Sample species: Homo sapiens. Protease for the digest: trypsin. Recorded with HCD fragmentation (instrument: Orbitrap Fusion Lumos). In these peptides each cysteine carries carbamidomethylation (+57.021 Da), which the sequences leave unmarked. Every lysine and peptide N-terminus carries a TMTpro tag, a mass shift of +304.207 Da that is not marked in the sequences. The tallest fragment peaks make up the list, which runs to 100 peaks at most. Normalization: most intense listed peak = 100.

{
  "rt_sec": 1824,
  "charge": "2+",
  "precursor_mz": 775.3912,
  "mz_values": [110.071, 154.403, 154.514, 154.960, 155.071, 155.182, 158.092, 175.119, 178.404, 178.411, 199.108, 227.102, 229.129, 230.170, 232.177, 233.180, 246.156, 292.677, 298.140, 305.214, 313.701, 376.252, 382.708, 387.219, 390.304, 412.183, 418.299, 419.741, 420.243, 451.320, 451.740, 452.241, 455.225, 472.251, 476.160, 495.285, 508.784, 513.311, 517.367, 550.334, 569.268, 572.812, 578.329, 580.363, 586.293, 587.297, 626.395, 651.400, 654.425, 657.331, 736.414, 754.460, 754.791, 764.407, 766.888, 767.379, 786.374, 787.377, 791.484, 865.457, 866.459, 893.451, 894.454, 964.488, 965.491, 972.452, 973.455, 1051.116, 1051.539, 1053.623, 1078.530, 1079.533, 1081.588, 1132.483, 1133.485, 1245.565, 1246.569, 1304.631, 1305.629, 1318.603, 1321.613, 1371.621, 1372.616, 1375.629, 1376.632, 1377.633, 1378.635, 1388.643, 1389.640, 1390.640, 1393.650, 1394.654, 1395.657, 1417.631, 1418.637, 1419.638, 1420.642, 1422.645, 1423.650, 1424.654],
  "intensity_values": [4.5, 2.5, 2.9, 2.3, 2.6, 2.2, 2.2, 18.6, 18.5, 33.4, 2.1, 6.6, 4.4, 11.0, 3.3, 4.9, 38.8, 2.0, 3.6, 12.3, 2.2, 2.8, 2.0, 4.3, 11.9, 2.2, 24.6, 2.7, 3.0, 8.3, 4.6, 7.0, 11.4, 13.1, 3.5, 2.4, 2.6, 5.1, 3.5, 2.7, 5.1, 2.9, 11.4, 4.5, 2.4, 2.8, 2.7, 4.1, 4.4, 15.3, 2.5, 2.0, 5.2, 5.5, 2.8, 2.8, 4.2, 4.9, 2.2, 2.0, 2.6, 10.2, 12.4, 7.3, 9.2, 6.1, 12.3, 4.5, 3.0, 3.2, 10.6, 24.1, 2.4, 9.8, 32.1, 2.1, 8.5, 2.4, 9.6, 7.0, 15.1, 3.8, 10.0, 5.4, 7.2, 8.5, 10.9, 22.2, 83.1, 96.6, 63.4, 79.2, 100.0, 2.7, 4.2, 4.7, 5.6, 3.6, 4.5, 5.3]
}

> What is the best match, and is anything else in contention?
LCWEANPEAR (confidence 99%)

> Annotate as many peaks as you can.
y2 at 246.156; b1 at 418.299; y1 at 175.119; y6 at 657.331; y4 at 472.251; cleaved tag at 305.214; a1 at 390.304; b2 at 578.329; y4-NH3 at 455.225; b6 at 1078.530; b4 at 893.451; y9 at 1132.483; b5 at 964.488; y8 at 972.452; b3 at 764.407; y5-NH3 at 569.268; y2-NH3 at 229.129; y7 at 786.374; int PEA at 298.140; int CWE at 476.160; a2 at 550.334; a3 at 736.414; b8 at 1304.631; y5 at 586.293; y1-NH3 at 158.092; int EANP at 412.183; a4 at 865.457

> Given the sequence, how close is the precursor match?
-0.1 ppm, based on a calculated m/z of 775.3913.

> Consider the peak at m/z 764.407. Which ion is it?
m/z: 764.407 | Ion: b3 | Description: the first 3 residues (LCW), charge 1+

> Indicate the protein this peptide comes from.
Receptor-interacting serine/threonine-protein kinase 1 (RIPK1, Q13546), residues 266 to 275.